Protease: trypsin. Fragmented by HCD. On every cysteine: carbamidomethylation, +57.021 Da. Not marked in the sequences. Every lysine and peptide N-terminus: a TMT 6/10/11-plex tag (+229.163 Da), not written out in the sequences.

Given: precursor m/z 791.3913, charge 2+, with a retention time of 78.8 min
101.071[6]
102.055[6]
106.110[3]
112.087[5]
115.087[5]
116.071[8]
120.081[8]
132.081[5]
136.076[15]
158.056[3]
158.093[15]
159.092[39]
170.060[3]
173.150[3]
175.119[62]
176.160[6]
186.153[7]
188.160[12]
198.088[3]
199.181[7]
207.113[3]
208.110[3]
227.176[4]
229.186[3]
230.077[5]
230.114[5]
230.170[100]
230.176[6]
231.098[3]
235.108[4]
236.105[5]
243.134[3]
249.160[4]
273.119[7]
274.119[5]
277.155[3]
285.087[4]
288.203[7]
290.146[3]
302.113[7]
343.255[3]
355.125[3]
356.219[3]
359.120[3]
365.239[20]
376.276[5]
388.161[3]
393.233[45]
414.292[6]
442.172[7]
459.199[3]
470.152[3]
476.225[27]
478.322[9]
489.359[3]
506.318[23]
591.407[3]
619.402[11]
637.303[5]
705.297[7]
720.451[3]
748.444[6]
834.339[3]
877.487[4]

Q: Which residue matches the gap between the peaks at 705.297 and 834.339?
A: The residue matching the gap of 129.042 is glutamate (E), residue mass 129.043.

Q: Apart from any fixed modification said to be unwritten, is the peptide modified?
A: The answer is no.

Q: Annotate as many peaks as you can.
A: 230.170 is tag ion, 175.119 is y1, 393.233 is b1, 159.092 is immonium W, 476.225 is y3, 506.318 is b2, 365.239 is a1, 158.093 is y1-NH3, 136.076 is immonium Y, 619.402 is b3, 478.322 is a2, 302.113 is int. DW, 273.119 is y2-NH3, 705.297 is y6, 199.181 is int. LI-CO, 748.444 is b4, 102.055 is immonium E, 112.087 is immonium R-NH3, 230.077 is int. GGD, 274.119 is int. DW-CO, 227.176 is int. LI, 877.487 is b5, 459.199 is y3-NH3, 834.339 is y7, 243.134 is int. IE, 591.407 is a3, 290.146 is y2, 356.219 is int. LIE, 359.120 is int. EGGD, 720.451 is a4

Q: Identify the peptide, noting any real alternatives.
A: YLIEEGGDWDR (confidence 99%)

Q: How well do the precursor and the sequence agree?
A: m/z (calc) = 791.3910; error = +0.4 ppm.

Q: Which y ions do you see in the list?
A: y1, y2, y3, y6 and y7.